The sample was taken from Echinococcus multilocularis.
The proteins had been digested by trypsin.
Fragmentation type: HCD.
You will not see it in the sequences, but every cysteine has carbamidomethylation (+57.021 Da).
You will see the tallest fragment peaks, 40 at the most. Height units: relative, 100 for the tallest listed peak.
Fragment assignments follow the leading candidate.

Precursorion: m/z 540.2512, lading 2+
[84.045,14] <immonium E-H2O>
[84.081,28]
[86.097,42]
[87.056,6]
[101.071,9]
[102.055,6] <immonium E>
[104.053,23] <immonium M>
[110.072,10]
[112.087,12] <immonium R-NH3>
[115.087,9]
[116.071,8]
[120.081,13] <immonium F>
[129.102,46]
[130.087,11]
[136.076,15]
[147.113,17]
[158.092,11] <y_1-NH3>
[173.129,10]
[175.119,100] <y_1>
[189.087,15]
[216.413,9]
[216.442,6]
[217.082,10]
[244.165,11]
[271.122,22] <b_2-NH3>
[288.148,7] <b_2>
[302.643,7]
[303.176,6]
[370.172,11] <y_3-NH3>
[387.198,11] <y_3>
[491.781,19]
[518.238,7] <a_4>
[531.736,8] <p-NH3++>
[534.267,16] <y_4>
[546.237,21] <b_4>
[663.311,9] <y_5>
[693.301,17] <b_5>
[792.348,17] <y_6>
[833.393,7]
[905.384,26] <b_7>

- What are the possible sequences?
  MREEFPDR [confident]

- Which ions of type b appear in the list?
  b2, b4, b5 and b7.

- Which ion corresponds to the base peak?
  The ion y_1 gives the peak at m/z 175.119; it corresponds to the last residue (R), charge 1+.